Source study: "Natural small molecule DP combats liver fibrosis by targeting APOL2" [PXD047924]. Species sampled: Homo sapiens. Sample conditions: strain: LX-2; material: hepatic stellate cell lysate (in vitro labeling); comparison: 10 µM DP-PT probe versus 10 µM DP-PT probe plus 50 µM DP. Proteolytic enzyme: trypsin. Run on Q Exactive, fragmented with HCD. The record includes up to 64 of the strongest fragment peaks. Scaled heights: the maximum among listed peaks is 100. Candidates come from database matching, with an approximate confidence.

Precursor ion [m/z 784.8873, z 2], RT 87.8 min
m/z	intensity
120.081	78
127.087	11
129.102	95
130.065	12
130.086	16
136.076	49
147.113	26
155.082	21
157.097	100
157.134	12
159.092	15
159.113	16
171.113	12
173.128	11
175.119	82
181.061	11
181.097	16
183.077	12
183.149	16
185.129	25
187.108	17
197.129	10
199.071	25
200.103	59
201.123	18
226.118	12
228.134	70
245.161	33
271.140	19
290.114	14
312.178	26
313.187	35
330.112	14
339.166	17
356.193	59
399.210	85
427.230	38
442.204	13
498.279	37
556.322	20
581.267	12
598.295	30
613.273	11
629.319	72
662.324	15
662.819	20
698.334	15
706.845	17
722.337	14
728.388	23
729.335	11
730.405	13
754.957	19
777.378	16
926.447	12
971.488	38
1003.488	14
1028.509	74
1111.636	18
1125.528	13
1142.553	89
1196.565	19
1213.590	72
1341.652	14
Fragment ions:
y(1) +R	175.119
y(2) +H	312.178
y(3) +S	399.210
y(4) +V	498.279
y(5) +M	629.319
y(6) +V	728.388
y(8) +WG	971.488
y(9) +G	1028.509
y(10) +N	1142.553
y(11) +A	1213.590
y(12) +Q	1341.652
y(13)²⁺ +A	706.845
b(1) +(+43.01)-L	157.097
b(2) +A	228.134
b(3) +Q	356.193
b(4) +A	427.230
b(6) +NG	598.295
y(10)-NH3	1125.528
y(11)-NH3	1196.565
y(12)-H2O²⁺	662.324
y(12)-NH3²⁺	662.819
y(13)-NH3²⁺	698.334
b(3)-NH3	339.166
b(6)-NH3	581.267
a(1)	129.102
internal VS-CO	159.113
internal VS	187.108
internal AQ	200.103
internal AQA	271.140
W immonium	159.092
Best match: (+43.01)-LAQANGWGVMVSHR
Posterior probability: 0.90
Monoisotopic mass: 1567.7678 Da
Error: -4.9 ppm
Intensity explained: 66%
Cleavages seen: 12 of 13
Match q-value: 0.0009
From protein: Alpha-enolase (ENO1, P06733)
Residues: 359-372
Neutral mass: 1567.760 Da